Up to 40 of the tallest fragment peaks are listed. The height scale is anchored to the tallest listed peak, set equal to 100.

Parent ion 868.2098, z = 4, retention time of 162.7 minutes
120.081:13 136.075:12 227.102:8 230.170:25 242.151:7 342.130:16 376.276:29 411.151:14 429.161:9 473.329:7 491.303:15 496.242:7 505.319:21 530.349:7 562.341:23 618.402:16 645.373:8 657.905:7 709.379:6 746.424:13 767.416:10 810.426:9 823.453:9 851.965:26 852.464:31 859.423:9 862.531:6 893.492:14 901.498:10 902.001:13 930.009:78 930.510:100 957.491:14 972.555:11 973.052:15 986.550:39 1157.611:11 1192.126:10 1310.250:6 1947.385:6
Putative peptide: (tmt)-ESLLEEFREVALGVGIPEDSIFTM(ox)ADK(tmt), almost certain
Mods: a TMT 6/10/11-plex tag on the N-terminus, oxidation on M24 and a TMT 6/10/11-plex tag on K27
Molecular formula: C149[13C]8H251N33[15N]2O50S
Theoretical neutral mass: 3468.8104 Da
Mass error: -0.1 ppm
Share of listed intensity explained: 78%
Backbone bonds with an ion: 12 of 26
From protein: Protein AMBP (AMBP, E1CJT2)
Residues: 159-185
Observed mass: 3468.810 Da
Peak identities: 376.276 (y1); 491.303 (y2); 562.341 (y3); 709.379 (y4); 810.426 (y5); 957.491 (y6); 1157.611 (y8); 823.453 (b12++); 851.965 (b13++); 901.498 (b14++); 930.009 (b15++); 986.550 (b16++); 645.373 (y4-CH4SO); 746.424 (y5-CH4SO); 893.492 (y6-CH4SO); 1192.126 (b20-NH3++); 227.102 (PE internal); 242.151 (ALG internal); 342.130 (PED internal); 429.161 (PEDS internal); 120.081 (imm F); 230.170 (intact tag); 852.464 (b13++ isotope); 902.001 (b14++ isotope); 930.510 (b15++ isotope)

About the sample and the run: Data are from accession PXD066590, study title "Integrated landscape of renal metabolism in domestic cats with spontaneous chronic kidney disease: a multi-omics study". Taxon: Felis catus. Recorded for this sample: material: kidney medulla. The protease here was trypsin. Mass spectrometer: Orbitrap Fusion Lumos.